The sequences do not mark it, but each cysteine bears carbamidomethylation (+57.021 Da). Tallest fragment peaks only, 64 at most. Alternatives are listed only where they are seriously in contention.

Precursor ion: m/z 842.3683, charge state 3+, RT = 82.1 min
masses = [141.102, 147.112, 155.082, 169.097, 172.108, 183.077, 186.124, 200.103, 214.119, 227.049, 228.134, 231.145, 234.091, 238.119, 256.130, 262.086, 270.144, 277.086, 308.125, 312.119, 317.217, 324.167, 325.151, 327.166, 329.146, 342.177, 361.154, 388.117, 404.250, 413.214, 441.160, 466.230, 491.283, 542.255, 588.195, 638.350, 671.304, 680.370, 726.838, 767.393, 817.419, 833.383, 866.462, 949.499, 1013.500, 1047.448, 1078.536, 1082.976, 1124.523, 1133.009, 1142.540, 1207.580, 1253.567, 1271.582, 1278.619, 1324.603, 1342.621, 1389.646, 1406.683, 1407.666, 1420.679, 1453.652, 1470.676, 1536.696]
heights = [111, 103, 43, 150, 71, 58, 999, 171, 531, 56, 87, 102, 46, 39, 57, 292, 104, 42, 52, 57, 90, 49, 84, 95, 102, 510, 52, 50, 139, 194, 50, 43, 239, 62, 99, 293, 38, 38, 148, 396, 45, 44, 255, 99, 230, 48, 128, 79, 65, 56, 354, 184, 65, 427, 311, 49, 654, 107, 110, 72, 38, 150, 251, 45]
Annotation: 147.112 (y1); 466.230 (y4); 817.419 (y7); 1420.679 (y12); 1047.448 (y18^2); 1082.976 (y19^2); 262.086 (b2); 361.154 (b3); 234.091 (a2)
Putative peptide: TCVADEN(+0.98)AENCDKSIHTLFGDK (prob. 40%) or TCVADENAEN(+0.98)CDKSIHTLFGDK (prob. 40%)
Neutral mass: 2524.083 Da

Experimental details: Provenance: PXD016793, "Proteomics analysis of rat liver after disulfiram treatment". Taxonomy: Rattus norvegicus. Recorded for this sample: strain: Sprague-Dawley; material: liver; treatment: disulfiram; dose: 100 mg/kg body weight; medium: standard diet; time: 12 weeks. Proteins were proteolysed with trypsin. Run on Q Exactive, fragmented with HCD.